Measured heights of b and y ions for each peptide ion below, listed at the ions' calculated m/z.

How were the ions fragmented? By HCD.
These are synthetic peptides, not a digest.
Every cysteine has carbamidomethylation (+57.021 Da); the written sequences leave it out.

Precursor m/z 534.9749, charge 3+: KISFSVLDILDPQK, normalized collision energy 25
147.113 69 y1
242.186 35 b2
300.671 47 y5^2+
357.213 116 y6^2+
372.224 512 y3
388.239 37 b7^2+
414.727 34 y7^2+
445.753 128 b8^2+
471.269 103 y8^2+
476.287 55 b4
487.251 600 y4
502.295 59 b9^2+
563.319 180 b5
564.319 53 y10^2+
600.335 929 y5
662.387 999 b6
713.419 337 y6
775.471 146 b7
828.446 849 y7
890.498 680 b8
941.530 104 y8
1003.582 197 b9

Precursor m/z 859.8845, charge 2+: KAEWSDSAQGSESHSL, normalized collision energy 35
110.071 999 immonium H
132.102 17 y1
200.139 221 b2
219.134 53 y2
329.182 330 b3
356.193 455 y3
443.225 234 y4
515.261 165 b4
530.738 30 b10^2+
572.267 81 y5
602.293 96 b5
659.299 96 y6
716.321 334 y7
717.320 231 b6
750.821 114 b14^2+
794.337 140 b15^2+
804.352 69 b7
844.380 83 y8
875.389 134 b8
915.417 118 y9
1002.449 171 y10
1003.448 197 b9
1060.469 50 b10
1117.476 99 y11
1147.501 48 b11
1204.508 205 y12
1276.544 74 b12
1363.576 96 b13
1390.587 73 y13
1519.630 19 y14

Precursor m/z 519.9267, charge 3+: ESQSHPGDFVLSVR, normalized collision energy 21
175.119 12 y1
181.113 5 y3^2+
217.082 32 b2
237.655 171 y4^2+
274.187 39 y2
287.190 82 y5^2+
345.140 4 b3
360.724 38 y6^2+
361.219 403 y3
419.670 4 b8^2+
474.303 999 y4
493.204 19 b9^2+
495.274 89 y9^2+
542.738 22 b10^2+
563.804 35 y10^2+
569.231 19 b5
573.372 151 y5
599.280 14 b11^2+
607.320 166 y11^2+
671.349 98 y12^2+
714.865 50 y13^2+
720.440 20 y6
835.467 4 y7
838.333 5 b8
892.489 5 y8
985.401 24 b9
989.541 16 y9
1084.469 12 b10

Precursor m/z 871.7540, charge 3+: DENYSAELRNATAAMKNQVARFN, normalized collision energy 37
133.061 187 y1
245.077 999 b2
280.129 51 y2
359.120 514 b3
436.230 74 y3
488.770 63 y8^2+
507.267 240 y4
522.183 88 b4
554.290 62 y9^2+
606.336 215 y5
734.394 400 y6
848.437 810 y7
902.984 212 y16^2+
967.505 130 y17^2+
976.532 263 y8
1003.023 165 y18^2+
1046.539 402 y19^2+
1107.573 175 y9
1128.071 175 y20^2+
1178.610 114 y10
1185.093 115 y21^2+
1249.647 59 y11

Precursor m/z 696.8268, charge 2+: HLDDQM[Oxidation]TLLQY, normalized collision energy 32
182.081 350 y1
251.150 125 b2
305.135 56 b5^2+
310.140 374 y2
366.177 75 b3
378.653 599 b6^2+
423.224 86 y3
429.177 460 b7^2+
481.204 213 b4
485.719 40 b8^2+
609.263 386 b5
756.298 401 b6
857.346 890 b7
970.430 999 b8
1083.514 449 b9
1211.573 39 b10

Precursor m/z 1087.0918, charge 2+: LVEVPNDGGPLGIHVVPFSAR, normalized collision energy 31
175.119 54 y1
213.160 291 b2
246.156 26 y2
333.188 26 y3
342.202 559 b3
441.271 77 b4
577.309 625 y5
646.877 36 y12^2+
675.388 21 y13^2+
676.378 254 y6
703.899 156 y14^2+
761.412 35 y15^2+
767.393 20 b7
775.446 104 y7
818.434 20 y16^2+
824.415 9 b8
866.960 999 y17^2+
881.436 15 b9
912.505 253 y8
916.494 173 y18^2+
981.016 78 y19^2+
1025.589 48 y9
1030.550 24 y20^2+
1082.611 112 y10
1148.595 14 b12
1261.679 16 b13
1292.747 93 y12
1349.769 37 y13
1398.738 57 b14
1406.790 182 y14
1497.806 72 b15
1521.817 31 y15
1596.874 114 b16
1635.860 30 y16
1732.913 420 y17

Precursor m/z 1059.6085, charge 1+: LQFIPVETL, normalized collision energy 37
132.102 72 y1
233.150 40 y2
242.150 999 b2
362.192 18 y3
389.218 269 b3
558.313 57 y5

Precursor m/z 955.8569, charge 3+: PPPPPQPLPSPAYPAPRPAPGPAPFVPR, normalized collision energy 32
175.119 116 y1
195.113 999 b2
272.172 189 y2
292.166 128 b3
308.184 13 y5^2+
371.240 25 y3
389.218 45 b4
392.229 162 y7^2+
469.266 44 y9^2+
553.311 27 y11^2+
614.330 78 b6
615.361 75 y5
631.362 55 y12^2+
679.888 48 y13^2+
715.407 19 y14^2+
763.933 218 y15^2+
783.451 27 y7
824.466 42 b8
840.473 26 y8
845.465 106 y16^2+
880.978 42 b17^2+
880.983 42 y17^2+
929.504 199 b18^2+
929.510 199 y18^2+
937.525 117 y9
973.026 62 y19^2+
1013.549 44 b20^2+
1021.552 708 y20^2+
1078.094 98 y21^2+
1105.604 164 b11
1105.615 164 y11
1126.621 933 y22^2+
1190.650 59 y23^2+
1239.176 402 y24^2+
1287.703 266 y25^2+
1336.229 240 y26^2+
1384.755 24 y27^2+

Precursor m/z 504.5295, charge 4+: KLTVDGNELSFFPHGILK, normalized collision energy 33
147.113 259 y1
187.144 89 y3^2+
242.186 183 b2
260.197 159 y2
284.184 104 y5^2+
332.711 229 y6^2+
343.234 94 b3
349.199 72 y9^3+
406.245 380 y7^2+
429.222 85 b8^2+
430.302 84 y4
442.302 179 b4
523.295 387 y9^2+
557.329 140 b5
567.361 173 y5
614.351 155 b6
664.414 999 y6
728.394 199 b7
811.482 368 y7
857.436 310 b8
958.551 81 y8
1045.583 84 y9

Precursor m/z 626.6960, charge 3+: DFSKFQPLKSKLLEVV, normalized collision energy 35
118.086 829 y1
217.155 807 y2
263.103 715 b2
350.135 192 b3
377.182 286 b6^2+
425.708 110 b7^2+
478.230 109 b4
563.366 98 y10^2+
625.298 297 b5
653.861 192 b11^2+
700.929 303 y12^2+
710.403 303 b12^2+
753.357 999 b6
766.945 232 b13^2+
787.492 146 y7
808.493 188 y14^2+
831.467 322 b14^2+
850.409 98 b7
881.001 122 b15^2+
915.587 265 y8
963.493 159 b8
1125.724 177 y10

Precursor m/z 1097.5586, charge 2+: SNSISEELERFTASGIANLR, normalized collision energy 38
175.119 999 y1
202.082 682 b2
288.203 151 y2
289.114 762 b3
402.198 32 b4
402.246 103 y3
473.283 230 y4
586.367 37 y5
603.341 511 y11^2+
643.389 170 y6
724.404 302 y13^2+
730.421 256 y7
747.316 33 b7
788.926 320 y14^2+
801.458 233 y8
853.447 46 y15^2+
896.963 59 y16^2+
902.505 360 y9
997.021 101 y18^2+
1049.574 488 y10
1145.543 138 b10
1393.659 37 b12
1608.750 53 b15